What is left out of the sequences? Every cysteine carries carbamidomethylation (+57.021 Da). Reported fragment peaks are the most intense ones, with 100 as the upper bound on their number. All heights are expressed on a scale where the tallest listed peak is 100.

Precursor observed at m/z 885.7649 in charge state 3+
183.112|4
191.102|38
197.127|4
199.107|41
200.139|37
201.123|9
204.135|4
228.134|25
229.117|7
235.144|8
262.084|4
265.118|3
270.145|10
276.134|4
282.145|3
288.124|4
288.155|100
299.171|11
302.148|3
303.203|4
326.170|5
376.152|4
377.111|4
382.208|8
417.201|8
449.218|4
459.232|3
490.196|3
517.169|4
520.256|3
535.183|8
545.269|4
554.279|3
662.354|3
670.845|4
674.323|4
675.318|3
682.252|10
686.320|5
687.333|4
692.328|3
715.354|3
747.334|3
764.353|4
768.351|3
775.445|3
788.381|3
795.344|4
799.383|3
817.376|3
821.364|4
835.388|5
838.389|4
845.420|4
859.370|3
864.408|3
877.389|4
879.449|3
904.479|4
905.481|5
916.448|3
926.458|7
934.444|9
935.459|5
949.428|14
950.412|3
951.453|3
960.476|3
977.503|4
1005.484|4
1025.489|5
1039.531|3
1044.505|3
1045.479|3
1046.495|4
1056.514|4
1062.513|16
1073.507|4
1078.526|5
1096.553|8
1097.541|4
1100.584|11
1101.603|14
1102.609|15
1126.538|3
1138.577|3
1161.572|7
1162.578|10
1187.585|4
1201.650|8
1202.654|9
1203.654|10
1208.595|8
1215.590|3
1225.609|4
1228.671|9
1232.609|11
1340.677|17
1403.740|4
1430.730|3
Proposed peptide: NIATYEEQLVALFGTNM(ox)DIVEPTA
Assignment confidence: 90%
Alternative assignments: none
Modifications: oxidation on M17
Formula: C117H183N27O41S
Theoretical neutral mass: 2654.2785 Da
Bonds covered: 11 of 23
Protein's organism: Mus musculus
Precursor neutral mass: 2654.273 Da
Annotated peaks: [(191.102, "y2+"), (199.107, "internal PT"), (200.139, "a2+"), (201.123, "internal DI-CO"), (228.134, "b2+"), (229.117, "internal DI"), (262.084, "internal NM(ox)"), (265.118, "internal TY"), (270.145, "y3-H2O+"), (282.145, "b3-NH3+"), (288.155, "y3+"), (299.171, "b3+"), (326.170, "internal VEP"), (376.152, "internal M(ox)DI"), (377.111, "internal NM(ox)D"), (382.208, "b4-H2O+"), (417.201, "y4+"), (490.196, "internal NM(ox)DI"), (545.269, "b5-H2O+"), (674.323, "b6-H2O+"), (692.328, "b6+"), (821.364, "b7+"), (949.428, "b8+"), (1044.505, "b9-H2O+"), (1045.479, "b9-NH3+"), (1062.513, "b9+"), (1161.572, "b10+"), (1162.578, "b10+ isotope"), (1215.590, "b11-NH3+"), (1232.609, "b11+")]
Probable second peptide in the scan: YVWAATAGGVFQSITPVEIDMIVGK, charge 3, m/z 884.80; its peaks: y2+ 204.135, y3+ 303.203, b3+ 449.218, b4+ 520.256, y6+ 662.354, y8+ 904.479, y11+ 1201.650

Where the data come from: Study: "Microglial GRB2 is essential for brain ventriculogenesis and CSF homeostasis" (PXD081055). The biological material was derived from Mus musculus. Sample conditions: material: whole brain; genotype: microglia-specific Grb2 knockout (Cx3cr1-Cre Grb2 fl/fl); health: hydrocephalus. The digestion used trypsin. Instrument used: Q Exactive Plus. Fragmentation used: HCD.